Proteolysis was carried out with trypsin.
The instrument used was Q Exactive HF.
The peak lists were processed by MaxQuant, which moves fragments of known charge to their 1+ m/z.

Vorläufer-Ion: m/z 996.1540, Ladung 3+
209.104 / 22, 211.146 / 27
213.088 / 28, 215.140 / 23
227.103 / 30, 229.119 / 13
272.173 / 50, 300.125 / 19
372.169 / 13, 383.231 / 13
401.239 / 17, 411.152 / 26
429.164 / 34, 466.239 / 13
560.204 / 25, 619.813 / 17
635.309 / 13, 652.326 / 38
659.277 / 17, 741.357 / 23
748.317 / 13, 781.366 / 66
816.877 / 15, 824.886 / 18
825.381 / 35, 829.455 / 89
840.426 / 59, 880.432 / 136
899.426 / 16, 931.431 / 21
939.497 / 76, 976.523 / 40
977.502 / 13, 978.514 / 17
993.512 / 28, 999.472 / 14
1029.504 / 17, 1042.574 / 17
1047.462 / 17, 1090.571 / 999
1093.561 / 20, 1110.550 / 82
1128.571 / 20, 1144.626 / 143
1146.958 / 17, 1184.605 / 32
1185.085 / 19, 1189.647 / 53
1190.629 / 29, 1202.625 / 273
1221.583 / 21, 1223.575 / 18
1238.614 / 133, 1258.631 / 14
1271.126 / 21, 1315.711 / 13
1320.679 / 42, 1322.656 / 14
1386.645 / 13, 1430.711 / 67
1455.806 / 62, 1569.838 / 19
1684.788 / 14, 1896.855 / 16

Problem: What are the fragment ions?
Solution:
internal PI: 211.15
internal PD: 213.09
b2: 229.12
internal PDSE: 429.16
y3: 466.24
internal PDSEM: 560.20
b11²⁺: 619.81
y4: 652.33
b6: 741.36
y5: 781.37
b15-H2O²⁺: 824.89
b15-NH3²⁺: 825.38
b7: 840.43
y6: 880.43
b16²⁺: 899.43
b8: 939.50
b9-H2O: 978.51
y7: 993.51
y8: 1090.57
b10: 1110.55
y9: 1189.65
b11-NH3: 1221.58
b11: 1238.61
y10: 1320.68
b17: 1896.86

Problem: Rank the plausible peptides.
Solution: LDFIDHVVGNQPDSEMVPIVEWYQR
Match confidence: 99%
Alternative assignments: -

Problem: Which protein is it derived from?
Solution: 4-hydroxyphenylpyruvate dioxygenase (hpdb, Q6AZV8), residues 178 to 202.

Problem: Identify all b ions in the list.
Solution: b2, b6, b7, b8, b10, b11, b16 and b17.